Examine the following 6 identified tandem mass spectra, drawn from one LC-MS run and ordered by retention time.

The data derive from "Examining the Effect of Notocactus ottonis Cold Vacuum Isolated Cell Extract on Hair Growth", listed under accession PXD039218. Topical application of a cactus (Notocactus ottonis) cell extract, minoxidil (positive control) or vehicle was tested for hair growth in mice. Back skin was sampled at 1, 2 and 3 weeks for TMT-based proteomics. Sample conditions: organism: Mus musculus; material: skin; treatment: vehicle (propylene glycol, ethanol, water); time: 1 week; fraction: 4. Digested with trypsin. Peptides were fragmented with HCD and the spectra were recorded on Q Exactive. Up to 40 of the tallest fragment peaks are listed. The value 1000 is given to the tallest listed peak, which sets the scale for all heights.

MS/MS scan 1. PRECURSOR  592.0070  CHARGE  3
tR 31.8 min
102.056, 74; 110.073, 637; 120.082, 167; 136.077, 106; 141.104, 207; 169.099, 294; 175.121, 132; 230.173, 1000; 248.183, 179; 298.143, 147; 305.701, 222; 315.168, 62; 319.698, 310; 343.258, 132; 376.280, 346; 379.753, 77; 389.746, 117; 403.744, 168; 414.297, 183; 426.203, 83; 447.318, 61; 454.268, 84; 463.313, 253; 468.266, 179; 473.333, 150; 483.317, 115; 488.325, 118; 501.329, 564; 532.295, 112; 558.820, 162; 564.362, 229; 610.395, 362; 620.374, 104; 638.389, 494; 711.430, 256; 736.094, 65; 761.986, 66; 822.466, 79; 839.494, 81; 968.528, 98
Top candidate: (+229.16)-IASHPAEQFTSK(+229.16)
Conf.: 99%
Other contenders: none
Calculated monoisotopic mass: 1772.9827 Da; Backbone bonds with an ion: 10 of 11; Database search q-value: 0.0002; Measured neutral mass: 1772.999 Da
Ions assigned: 102.056 = immonium E | 110.073 = immonium H | 120.082 = immonium F | 141.104 = int. PA-CO | 169.099 = int. PA | 230.173 = intact tag | 298.143 = int. PAE | 319.698 = b4++ | 343.258 = b1+ | 376.280 = y1+ | 403.744 = b6++ | 414.297 = b2+ | 426.203 = int. PAEQ | 463.313 = y2+ | 468.266 = b7++ | 473.333 = a3+ | 483.317 = b3-H2O+ | 501.329 = b3+ | 532.295 = b8++ | 564.362 = y3+ | 610.395 = a4+ | 620.374 = b4-H2O+ | 638.389 = b4+ | 711.430 = y4+ | 822.466 = y5-NH3+ | 839.494 = y5+ | 968.528 = y6+

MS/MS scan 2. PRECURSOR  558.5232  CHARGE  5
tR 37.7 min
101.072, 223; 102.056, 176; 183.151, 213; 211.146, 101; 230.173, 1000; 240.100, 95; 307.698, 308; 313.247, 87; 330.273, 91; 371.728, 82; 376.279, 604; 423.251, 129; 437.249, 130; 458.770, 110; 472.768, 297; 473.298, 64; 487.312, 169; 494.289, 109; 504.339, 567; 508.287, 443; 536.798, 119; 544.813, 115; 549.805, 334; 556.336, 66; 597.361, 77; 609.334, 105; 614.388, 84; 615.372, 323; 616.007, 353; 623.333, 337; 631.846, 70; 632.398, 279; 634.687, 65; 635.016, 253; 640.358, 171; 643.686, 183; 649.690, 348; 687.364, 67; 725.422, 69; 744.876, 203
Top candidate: (+229.16)-IRDQMAATEQDK(+229.16)TPLQQK(+229.16)
Conf.: 99%
Other contenders: none
Calculated monoisotopic mass: 2787.5521 Da; Backbone bonds with an ion: 13 of 17; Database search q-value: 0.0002; Measured neutral mass: 2787.580 Da
Ions assigned: 101.072 = immonium Q | 102.056 = immonium E | 183.151 = int. PL-CO | 211.146 = int. PL | 230.173 = intact tag | 307.698 = b3++ | 371.728 = b4++ | 376.279 = y1+ | 437.249 = b5++ | 472.768 = b6++ | 473.298 = int. DK(+229.16) | 487.312 = y2-NH3+ | 504.339 = y2+ | 508.287 = b7++ | 549.805 = b8-H2O++ | 597.361 = b3-NH3+ | 614.388 = b3+ | 615.372 = y3-NH3+ | 616.007 = b12+++ | 623.333 = b9++ | 632.398 = y3+ | 649.690 = b13+++ | 687.364 = b10++ | 725.422 = b4-NH3+ | 744.876 = b11++

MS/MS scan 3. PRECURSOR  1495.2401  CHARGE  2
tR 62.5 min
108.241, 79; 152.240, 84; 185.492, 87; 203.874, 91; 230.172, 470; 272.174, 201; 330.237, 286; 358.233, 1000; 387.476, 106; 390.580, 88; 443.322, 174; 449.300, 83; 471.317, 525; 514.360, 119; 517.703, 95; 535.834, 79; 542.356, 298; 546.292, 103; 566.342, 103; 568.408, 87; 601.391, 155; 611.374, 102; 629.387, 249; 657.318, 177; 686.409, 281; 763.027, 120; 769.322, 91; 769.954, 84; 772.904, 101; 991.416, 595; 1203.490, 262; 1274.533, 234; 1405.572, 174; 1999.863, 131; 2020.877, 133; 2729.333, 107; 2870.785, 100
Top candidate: (+229.16)-QIASGPSVTGGSITVMAPDSC(+57.02)SPC(+57.02)QPR
Conf.: 90%
Other contenders: none
Calculated monoisotopic mass: 2988.4306 Da; Backbone bonds with an ion: 11 of 26; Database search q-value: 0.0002; Measured neutral mass: 2988.466 Da
Ions assigned: 230.172 = intact tag | 272.174 = y2+ | 330.237 = a1+ | 358.233 = b1+ | 443.322 = a2+ | 471.317 = b2+ | 514.360 = a3+ | 542.356 = b3+ | 601.391 = a4+ | 611.374 = b4-H2O+ | 629.387 = b4+ | 657.318 = y5+ | 686.409 = b5+ | 991.416 = y8+ | 1203.490 = y10+ | 1274.533 = y11+ | 1405.572 = y12+

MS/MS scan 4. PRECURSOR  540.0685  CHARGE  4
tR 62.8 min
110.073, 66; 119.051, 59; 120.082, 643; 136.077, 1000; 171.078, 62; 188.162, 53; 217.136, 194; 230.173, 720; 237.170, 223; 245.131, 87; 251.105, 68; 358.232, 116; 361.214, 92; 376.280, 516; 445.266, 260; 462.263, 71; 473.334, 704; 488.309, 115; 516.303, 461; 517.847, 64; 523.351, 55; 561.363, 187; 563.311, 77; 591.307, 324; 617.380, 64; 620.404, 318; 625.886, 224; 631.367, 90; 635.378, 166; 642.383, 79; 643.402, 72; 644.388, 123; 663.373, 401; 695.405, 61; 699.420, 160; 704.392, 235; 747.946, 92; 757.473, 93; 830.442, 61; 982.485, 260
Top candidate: (+229.16)-QSAFPFESGK(+229.16)PFK(+229.16)
Conf.: 99%
Other contenders: none
Calculated monoisotopic mass: 2156.2239 Da; Backbone bonds with an ion: 11 of 12; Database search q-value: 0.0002; Measured neutral mass: 2156.245 Da
Ions assigned: 120.082 = immonium F | 217.136 = int. FP-CO | 230.173 = intact tag | 245.131 = int. FP | 358.232 = b1+ | 376.280 = y1+ | 445.266 = b2+ | 488.309 = a3+ | 516.303 = b3+ | 517.847 = y5++ | 523.351 = y2+ | 561.363 = y6++ | 620.404 = y3+ | 625.886 = y7++ | 631.367 = int. ESGK(+229.16) | 635.378 = a4+ | 663.373 = b4+ | 699.420 = y8++ | 747.946 = y9++

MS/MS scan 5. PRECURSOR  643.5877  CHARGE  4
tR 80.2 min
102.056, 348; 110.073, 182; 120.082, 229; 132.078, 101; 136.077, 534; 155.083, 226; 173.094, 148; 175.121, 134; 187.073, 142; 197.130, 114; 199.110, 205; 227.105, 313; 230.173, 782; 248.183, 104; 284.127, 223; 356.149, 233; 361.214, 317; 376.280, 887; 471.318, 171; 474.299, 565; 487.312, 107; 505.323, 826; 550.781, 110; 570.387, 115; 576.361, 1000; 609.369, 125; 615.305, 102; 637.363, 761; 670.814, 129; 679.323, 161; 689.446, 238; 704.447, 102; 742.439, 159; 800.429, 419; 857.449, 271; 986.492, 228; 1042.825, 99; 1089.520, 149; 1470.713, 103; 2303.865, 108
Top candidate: (+229.16)-MLYYGENQELGPEEIAEK(+229.16)
Conf.: 99%
Other contenders: none
Calculated monoisotopic mass: 2570.2980 Da; Backbone bonds with an ion: 10 of 17; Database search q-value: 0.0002; Measured neutral mass: 2570.322 Da
Ions assigned: 102.056 = immonium E | 136.077 = immonium Y | 155.083 = int. GP | 187.073 = int. GE | 199.110 = int. PE-CO | 227.105 = int. PE | 230.173 = intact tag | 284.127 = int. GPE | 356.149 = int. PEE | 361.214 = b1+ | 376.280 = y1+ | 474.299 = b2+ | 487.312 = y2-H2O+ | 505.323 = y2+ | 576.361 = y3+ | 609.369 = a3+ | 637.363 = b3+ | 689.446 = y4+ | 800.429 = b4+ | 857.449 = b5+ | 986.492 = b6+

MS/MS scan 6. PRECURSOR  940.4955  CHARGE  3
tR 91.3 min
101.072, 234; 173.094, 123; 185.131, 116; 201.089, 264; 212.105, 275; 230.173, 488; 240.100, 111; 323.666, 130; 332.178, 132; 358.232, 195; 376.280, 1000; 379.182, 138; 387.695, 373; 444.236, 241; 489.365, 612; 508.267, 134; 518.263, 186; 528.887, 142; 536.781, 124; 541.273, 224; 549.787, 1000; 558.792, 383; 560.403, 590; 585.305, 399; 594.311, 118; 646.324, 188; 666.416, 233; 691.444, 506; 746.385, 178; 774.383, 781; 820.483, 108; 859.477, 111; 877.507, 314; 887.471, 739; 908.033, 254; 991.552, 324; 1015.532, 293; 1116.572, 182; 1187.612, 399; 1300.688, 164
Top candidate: (+229.16)-QC(+57.02)QQLQTAIAEAEQNGEMALK(+229.16)
Conf.: 99%
Other contenders: none
Calculated monoisotopic mass: 2818.4359 Da; Backbone bonds with an ion: 16 of 20; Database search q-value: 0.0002; Measured neutral mass: 2818.465 Da
Ions assigned: 101.072 = immonium Q | 173.094 = int. TA | 185.131 = int. AI | 201.089 = int. AE | 230.173 = intact tag | 358.232 = b1+ | 376.280 = y1+ | 489.365 = y2+ | 518.263 = b2+ | 560.403 = y3+ | 646.324 = b3+ | 691.444 = y4+ | 746.385 = a4+ | 774.383 = b4+ | 820.483 = y5+ | 859.477 = a5+ | 877.507 = y6+ | 887.471 = b5+ | 991.552 = y7+ | 1015.532 = b6+ | 1116.572 = b7+ | 1187.612 = b8+ | 1300.688 = b9+